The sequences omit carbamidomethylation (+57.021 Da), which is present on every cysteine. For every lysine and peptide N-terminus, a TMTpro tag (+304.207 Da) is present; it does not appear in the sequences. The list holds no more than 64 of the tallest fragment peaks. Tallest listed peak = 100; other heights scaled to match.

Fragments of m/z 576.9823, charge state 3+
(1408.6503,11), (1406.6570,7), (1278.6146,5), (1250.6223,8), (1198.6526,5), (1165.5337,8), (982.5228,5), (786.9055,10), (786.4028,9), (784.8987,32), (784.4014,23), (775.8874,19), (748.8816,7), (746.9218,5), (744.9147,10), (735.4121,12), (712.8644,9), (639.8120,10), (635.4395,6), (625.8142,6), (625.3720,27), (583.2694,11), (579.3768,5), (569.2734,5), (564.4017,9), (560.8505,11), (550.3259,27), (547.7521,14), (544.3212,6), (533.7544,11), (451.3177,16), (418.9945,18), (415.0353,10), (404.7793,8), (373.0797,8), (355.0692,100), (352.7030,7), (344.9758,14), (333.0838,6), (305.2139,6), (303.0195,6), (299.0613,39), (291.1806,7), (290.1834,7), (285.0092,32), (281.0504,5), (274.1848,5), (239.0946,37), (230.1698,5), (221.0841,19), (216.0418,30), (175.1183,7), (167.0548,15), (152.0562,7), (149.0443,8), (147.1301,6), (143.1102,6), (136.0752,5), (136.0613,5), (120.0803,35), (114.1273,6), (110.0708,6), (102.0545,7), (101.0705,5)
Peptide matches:
1. GRGEY[Phospho]FAIK (confidence 0.98)
Monoisotopic mass: 1727.9257 Da; Precursor error: -0.4 ppm; Cleavages seen: 4 of 8; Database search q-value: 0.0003; Protein match: Protein kinase C delta type (PRKCD, Q05655); Location: 370-378; Protein's organism: Homo sapiens; Stretches of unproven order: G1-E4, Y5-F6
Fragment matches: {"102.0545": "Imm-E", "120.0803": "Imm-F", "136.0752": "Imm-Y", "216.0418": "Imm-Y(ph)", "305.2139": "tag ion", "352.7030": "b4++", "451.3177": "y1", "544.3212": "p-H3PO4+++", "547.7521": "b6++", "564.4017": "y2", "583.2694": "b7++", "635.4395": "y3", "639.8120": "b8++", "1165.5337": "b7", "1250.6223": "a8", "1278.6146": "b8"}

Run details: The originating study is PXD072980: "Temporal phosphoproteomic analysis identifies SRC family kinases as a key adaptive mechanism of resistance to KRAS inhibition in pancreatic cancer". Species of origin: Homo sapiens. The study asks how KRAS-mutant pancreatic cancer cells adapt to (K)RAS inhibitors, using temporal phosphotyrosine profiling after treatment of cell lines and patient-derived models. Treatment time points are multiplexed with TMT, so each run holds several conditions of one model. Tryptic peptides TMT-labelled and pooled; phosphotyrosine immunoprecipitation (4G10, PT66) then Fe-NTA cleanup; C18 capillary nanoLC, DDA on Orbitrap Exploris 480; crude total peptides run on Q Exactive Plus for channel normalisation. Recorded for this sample: material: pancreatic cancer cells. Protease used: trypsin. Precursors were fragmented using HCD; instrument: Orbitrap Exploris 480.